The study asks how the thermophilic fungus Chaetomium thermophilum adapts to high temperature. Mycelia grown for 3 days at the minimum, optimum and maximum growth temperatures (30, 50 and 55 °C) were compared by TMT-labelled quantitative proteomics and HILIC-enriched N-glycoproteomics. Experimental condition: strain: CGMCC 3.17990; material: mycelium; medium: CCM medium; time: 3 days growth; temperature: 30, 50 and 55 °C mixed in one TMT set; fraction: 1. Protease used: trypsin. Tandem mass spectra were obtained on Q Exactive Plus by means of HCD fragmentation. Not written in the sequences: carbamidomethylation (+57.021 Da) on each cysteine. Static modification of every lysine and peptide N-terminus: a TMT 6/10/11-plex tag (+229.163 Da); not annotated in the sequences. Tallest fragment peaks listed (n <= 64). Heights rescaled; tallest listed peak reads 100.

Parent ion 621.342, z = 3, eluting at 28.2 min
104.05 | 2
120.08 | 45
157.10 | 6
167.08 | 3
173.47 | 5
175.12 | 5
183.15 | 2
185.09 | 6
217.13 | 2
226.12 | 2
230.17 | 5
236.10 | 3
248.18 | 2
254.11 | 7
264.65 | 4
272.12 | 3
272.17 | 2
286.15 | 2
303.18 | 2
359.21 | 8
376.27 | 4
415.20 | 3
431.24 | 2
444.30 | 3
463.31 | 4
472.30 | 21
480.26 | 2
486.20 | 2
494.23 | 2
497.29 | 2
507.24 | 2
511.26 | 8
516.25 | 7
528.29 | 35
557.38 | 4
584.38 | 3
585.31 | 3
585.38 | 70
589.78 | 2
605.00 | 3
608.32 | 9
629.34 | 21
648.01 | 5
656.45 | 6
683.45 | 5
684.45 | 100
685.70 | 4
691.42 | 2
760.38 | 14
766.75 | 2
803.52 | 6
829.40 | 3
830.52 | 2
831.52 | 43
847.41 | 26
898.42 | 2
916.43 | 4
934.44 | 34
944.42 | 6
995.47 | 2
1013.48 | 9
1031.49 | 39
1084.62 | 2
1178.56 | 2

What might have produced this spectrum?
EILVFPSSMTPQQR - 0.90

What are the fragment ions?
- b4, 684.45
- b3, 585.38
- imm(F), 120.08
- b5, 831.52
- y9, 1031.49
- y4, 528.29
- y8, 934.44
- y7, 847.41
- b2, 472.30
- y5, 629.34
- y6, 760.38
- y9-H2O, 1013.48
- b1, 359.21
- y4-NH3, 511.26
- y9++, 516.25
- int. PSS-H2O, 254.11
- int. PS-CO, 157.10
- a5, 803.52
- int. PS, 185.09
- a4, 656.45
- y1, 175.12
- tag ion, 230.17
- y8-H2O, 916.43
- y4++, 264.65
- a3, 557.38
- int. PSS, 272.12
- int. PS-H2O, 167.08
- a2, 444.30
- y7-H2O++, 415.20
- y7-H2O, 829.40
- int. PQ, 226.12
- y9-H2O++, 507.24
- b8-H2O, 1084.62
- y2-NH3, 286.15
- imm(M), 104.05
- y2, 303.18
- y3, 431.24
- y10, 1178.56
- y10++, 589.78

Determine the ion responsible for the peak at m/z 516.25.
It is y9++ at m/z 516.25: the last 9 residues (PSSMTPQQR), charge 2+.

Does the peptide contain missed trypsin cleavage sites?
No missed cleavages.

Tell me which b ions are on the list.
b1, b2, b3, b4 and b5.

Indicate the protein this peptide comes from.
Uncharacterized protein (CTHT_0007650, G0RYR7, Chaetomium thermophilum), residues 349 to 362.